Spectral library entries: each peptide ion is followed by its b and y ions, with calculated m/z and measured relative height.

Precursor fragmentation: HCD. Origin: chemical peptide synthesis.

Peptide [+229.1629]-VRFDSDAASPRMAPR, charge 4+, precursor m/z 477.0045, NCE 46
mz[175.119] = 42 "y1"; mz[243.174] = 13 "b2^2"; mz[272.172] = 18 "y2"; mz[329.239] = 17 "b1"; mz[343.209] = 12 "y3"; mz[364.205] = 9 "y6^2"; mz[374.221] = 34 "b4^2"; mz[407.721] = 3 "y7^2"; mz[417.737] = 4 "b5^2"; mz[443.240] = 5 "y8^2";
mz[474.249] = 27 "y4"; mz[475.251] = 100 "b6^2"; mz[477.923] = 8 "b11^3"; mz[478.758] = 29 "y9^2"; mz[510.769] = 20 "b7^2"; mz[536.272] = 8 "y10^2"; mz[546.288] = 11 "b8^2"; mz[579.788] = 8 "y11^2"; mz[589.804] = 8 "b9^2"; mz[637.301] = 3 "y12^2";
mz[638.330] = 2 "b10^2"; mz[710.836] = 2 "y13^2"; mz[949.494] = 6 "b6"; mz[1020.531] = 2 "b7"

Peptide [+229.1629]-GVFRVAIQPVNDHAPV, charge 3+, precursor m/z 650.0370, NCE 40
mz[215.139] = 74 "y2"; mz[286.176] = 5 "y3"; mz[287.192] = 3 "b1"; mz[345.218] = 3 "b4^2"; mz[386.260] = 3 "b2"; mz[430.271] = 5 "b6^2"; mz[486.813] = 13 "b7^2"; mz[533.328] = 2 "b3"; mz[550.843] = 59 "b8^2"; mz[599.369] = 15 "b9^2";
mz[648.903] = 18 "b10^2"; mz[689.430] = 2 "b4"; mz[705.925] = 19 "b11^2"; mz[763.438] = 100 "b12^2"; mz[831.968] = 4 "b13^2"; mz[859.535] = 3 "b6"; mz[972.619] = 7 "b7"; mz[1100.678] = 10 "b8"; mz[1525.869] = 5 "b12"

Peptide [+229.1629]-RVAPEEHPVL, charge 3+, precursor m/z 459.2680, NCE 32
mz[231.170] = 3 "y2"; mz[328.223] = 8 "y3"; mz[391.740] = 6 "b5^2"; mz[456.261] = 42 "b6^2"; mz[524.790] = 100 "b7^2"; mz[782.472] = 1 "b5"; mz[911.515] = 11 "b6"

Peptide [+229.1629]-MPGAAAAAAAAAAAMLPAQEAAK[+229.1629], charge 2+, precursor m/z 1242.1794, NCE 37
mz[361.211] = 66 "b1"; mz[376.276] = 46 "y1"; mz[447.313] = 25 "y2"; mz[458.263] = 3 "b2"; mz[515.285] = 7 "b3"; mz[518.350] = 26 "y3"; mz[586.322] = 20 "b4"; mz[647.393] = 14 "y4"; mz[657.359] = 26 "b5"; mz[728.396] = 28 "b6";
mz[775.451] = 12 "y5"; mz[799.433] = 28 "b7"; mz[846.488] = 3 "y6"; mz[870.471] = 25 "b8"; mz[941.508] = 24 "b9"; mz[943.541] = 100 "y7"; mz[1012.545] = 20 "b10"; mz[1013.551] = 7 "y21^2"; mz[1056.625] = 18 "y8"; mz[1083.582] = 14 "b11";
mz[1154.619] = 12 "b12"; mz[1187.666] = 10 "y9"; mz[1225.656] = 11 "b13"; mz[1258.703] = 9 "y10"; mz[1296.693] = 12 "b14"; mz[1329.740] = 10 "y11"; mz[1400.777] = 8 "y12"; mz[1427.734] = 5 "b15"; mz[1471.814] = 6 "y13"; mz[1540.818] = 5 "b16";
mz[1542.851] = 5 "y14"; mz[1684.925] = 3 "y16"

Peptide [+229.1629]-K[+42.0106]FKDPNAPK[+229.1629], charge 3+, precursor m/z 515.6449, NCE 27
mz[237.168] = 16 "y2^2"; mz[272.686] = 2 "y3^2"; mz[338.223] = 5 "b3^2"; mz[376.276] = 8 "y1"; mz[378.234] = 38 "y5^2"; mz[395.737] = 38 "b4^2"; mz[435.748] = 2 "y6^2"; mz[444.263] = 3 "b5^2"; mz[473.328] = 100 "y2"; mz[501.285] = 27 "b6^2";
mz[536.803] = 57 "b7^2"; mz[544.366] = 20 "y3"; mz[658.409] = 5 "y4"; mz[675.439] = 3 "b3"; mz[755.461] = 11 "y5"; mz[790.466] = 22 "b4"; mz[1072.599] = 2 "b7"

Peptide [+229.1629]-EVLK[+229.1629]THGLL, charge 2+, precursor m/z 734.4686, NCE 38
mz[132.102] = 5 "y1"; mz[359.213] = 89 "b1"; mz[439.266] = 21 "y4"; mz[458.281] = 61 "b2"; mz[464.815] = 35 "b4^2"; mz[515.339] = 36 "b5^2"; mz[540.314] = 6 "y5"; mz[571.365] = 43 "b3"; mz[583.869] = 78 "b6^2"; mz[612.379] = 100 "b7^2";
mz[668.921] = 35 "b8^2"; mz[897.572] = 20 "y6"; mz[928.623] = 12 "b4"; mz[1010.656] = 21 "y7"; mz[1109.724] = 13 "y8"

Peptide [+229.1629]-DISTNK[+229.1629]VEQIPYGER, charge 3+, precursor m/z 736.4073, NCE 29
mz[175.119] = 31 "y1"; mz[345.197] = 12 "b1"; mz[458.281] = 5 "b2"; mz[559.335] = 17 "b6^2"; mz[608.869] = 29 "b7^2"; mz[621.299] = 30 "y5"; mz[673.390] = 35 "b8^2"; mz[724.409] = 3 "y10^2"; mz[734.383] = 3 "y6"; mz[793.961] = 100 "b10^2";
mz[831.954] = 6 "y12^2"; mz[862.442] = 14 "y7"; mz[875.470] = 18 "y13^2"; mz[924.019] = 10 "b12^2"; mz[932.012] = 27 "y14^2"; mz[991.484] = 14 "y8"; mz[1017.051] = 36 "b14^2"; mz[1090.553] = 4 "y9"

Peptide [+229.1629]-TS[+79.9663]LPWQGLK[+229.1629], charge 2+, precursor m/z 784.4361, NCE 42
mz[331.218] = 57 "b1"; mz[376.276] = 100 "y1"; mz[479.290] = 2 "y6^2"; mz[489.360] = 23 "y2"; mz[498.216] = 10 "b2"; mz[546.381] = 80 "y3"; mz[674.440] = 36 "y4"; mz[860.519] = 11 "y5"; mz[957.572] = 38 "y6"; mz[1070.656] = 2 "y7"